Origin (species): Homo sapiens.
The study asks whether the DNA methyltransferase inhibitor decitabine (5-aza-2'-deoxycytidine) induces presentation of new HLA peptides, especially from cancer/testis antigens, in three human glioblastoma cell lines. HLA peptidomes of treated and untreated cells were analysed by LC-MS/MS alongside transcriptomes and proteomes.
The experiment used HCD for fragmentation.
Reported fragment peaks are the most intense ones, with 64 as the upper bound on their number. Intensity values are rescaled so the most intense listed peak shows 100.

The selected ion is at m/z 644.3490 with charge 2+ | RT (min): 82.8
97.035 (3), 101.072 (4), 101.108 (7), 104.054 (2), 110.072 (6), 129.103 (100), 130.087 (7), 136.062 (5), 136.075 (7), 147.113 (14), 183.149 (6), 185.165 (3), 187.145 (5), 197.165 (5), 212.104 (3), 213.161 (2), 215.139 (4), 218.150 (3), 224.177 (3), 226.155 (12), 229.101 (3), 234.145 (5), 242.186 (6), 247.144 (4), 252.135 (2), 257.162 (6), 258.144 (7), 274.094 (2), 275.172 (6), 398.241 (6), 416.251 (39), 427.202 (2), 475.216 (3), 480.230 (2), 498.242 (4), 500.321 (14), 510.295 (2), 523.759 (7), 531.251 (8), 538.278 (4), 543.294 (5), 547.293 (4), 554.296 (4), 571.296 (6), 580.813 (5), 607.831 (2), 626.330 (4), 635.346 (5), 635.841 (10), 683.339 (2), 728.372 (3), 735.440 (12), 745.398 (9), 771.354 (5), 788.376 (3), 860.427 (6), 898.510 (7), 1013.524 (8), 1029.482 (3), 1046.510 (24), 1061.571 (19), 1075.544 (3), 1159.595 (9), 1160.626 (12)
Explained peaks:
147.113	y1
275.172	y2
500.321	y4
745.398	y6
860.427	y7
1046.510	y8
523.759	y8(2+)
1159.595	y9
242.186	b2
543.294	b4
788.376	b6
1013.524	b8
571.296	b9(2+)
129.103	y1-H2O
130.087	y1-NH3
257.162	y2-H2O
258.144	y2-NH3
728.372	y6-NH3
1029.482	y8-NH3
224.177	b2-H2O
771.354	b6-NH3
101.108	a1
635.346	precursor-H2O(2+)
635.841	precursor-NH3(2+)
101.072	Imm-Q
104.054	Imm-M
Assignment: KLWDMNPKQK (near certain, 99%)
Modifications: none
Chemical formula: C58H94N16O15S
Precursor mass error: +2.3 ppm
Explained intensity: 56%
Bond coverage: 7 of 9
Protein's organism: Homo sapiens
Probably mixed in: KVYYPKYLSK/2 at m/z 644.87, with y2 234.145, y4 510.295, b4 554.296, y6 735.440, y7 898.510, y8 1061.571